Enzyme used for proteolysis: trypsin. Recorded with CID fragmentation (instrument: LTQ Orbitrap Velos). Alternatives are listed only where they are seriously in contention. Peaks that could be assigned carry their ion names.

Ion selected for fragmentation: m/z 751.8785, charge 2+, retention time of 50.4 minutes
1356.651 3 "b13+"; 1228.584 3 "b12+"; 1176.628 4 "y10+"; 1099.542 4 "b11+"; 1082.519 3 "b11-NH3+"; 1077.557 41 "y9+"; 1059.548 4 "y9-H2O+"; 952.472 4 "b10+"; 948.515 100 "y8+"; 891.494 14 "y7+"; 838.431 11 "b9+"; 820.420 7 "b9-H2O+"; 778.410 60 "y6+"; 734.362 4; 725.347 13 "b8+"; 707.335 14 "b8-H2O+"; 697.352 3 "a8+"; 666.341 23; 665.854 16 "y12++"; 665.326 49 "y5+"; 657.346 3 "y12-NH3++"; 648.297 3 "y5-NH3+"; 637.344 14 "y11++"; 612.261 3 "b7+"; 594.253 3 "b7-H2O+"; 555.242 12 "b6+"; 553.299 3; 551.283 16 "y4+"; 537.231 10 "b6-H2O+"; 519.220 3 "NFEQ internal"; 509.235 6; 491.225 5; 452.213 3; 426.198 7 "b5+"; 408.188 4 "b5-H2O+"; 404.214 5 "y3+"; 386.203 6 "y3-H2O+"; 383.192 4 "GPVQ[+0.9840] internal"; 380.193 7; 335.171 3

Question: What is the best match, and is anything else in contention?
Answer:
* GDGPVQ[+0.9840]GIINFEQK: confident, 99%